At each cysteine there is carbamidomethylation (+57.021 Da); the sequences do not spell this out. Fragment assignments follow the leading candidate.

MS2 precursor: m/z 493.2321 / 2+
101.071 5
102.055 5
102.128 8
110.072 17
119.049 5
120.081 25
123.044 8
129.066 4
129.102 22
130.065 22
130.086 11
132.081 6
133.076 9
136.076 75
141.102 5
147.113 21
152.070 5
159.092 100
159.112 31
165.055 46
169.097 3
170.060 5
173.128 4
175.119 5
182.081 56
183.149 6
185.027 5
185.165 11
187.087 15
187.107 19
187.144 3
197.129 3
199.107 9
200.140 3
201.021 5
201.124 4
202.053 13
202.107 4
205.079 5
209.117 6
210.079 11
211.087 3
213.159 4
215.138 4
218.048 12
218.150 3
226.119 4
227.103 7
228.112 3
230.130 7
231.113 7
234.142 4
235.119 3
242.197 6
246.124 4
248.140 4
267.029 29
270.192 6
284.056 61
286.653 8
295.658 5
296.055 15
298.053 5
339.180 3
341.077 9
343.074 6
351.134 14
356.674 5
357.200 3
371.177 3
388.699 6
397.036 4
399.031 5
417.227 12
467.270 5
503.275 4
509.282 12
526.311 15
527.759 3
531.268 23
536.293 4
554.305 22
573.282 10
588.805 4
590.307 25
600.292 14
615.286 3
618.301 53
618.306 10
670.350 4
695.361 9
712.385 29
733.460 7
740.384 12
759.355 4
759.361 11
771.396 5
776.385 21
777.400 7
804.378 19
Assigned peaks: 182.081: y_1 +Y; 270.192: b_2 +RI; 417.227: b_3 +M(ox); 531.268: b_4 +N; 618.301: b_5 +S; 804.378: b_6 +W; 467.270: b_4-CH4SO; 554.305: b_5-CH4SO; 600.292: b_5-H2O; 740.384: b_6-CH4SO; 242.197: a_2; 503.275: a_4; 590.307: a_5; 776.385: a_6; 136.076: imm. Y; 159.092: imm. W
Candidates, best first: {"RIM(ox)NSWY": "98%"}
Chemical formula: C44H64N12O12S; Mass error: +0.9 ppm; Intensity explained: 37%; Backbone bonds with an ion: 5 of 6; Source protein: Crystallin, gamma M2d13 (crygm2d13, Q6DH12); Protein positions: 167-173; Observed mass: 984.450 Da; Order not shown by the fragments: R1-I2

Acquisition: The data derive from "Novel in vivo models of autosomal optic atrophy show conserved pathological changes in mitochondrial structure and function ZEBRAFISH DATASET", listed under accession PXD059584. Sample source (organism): Danio rerio. The sample: material: larval heads. Protease used: trypsin. Spectra were acquired on Q Exactive. Charge deconvolution was applied to those fragments whose charge was readable.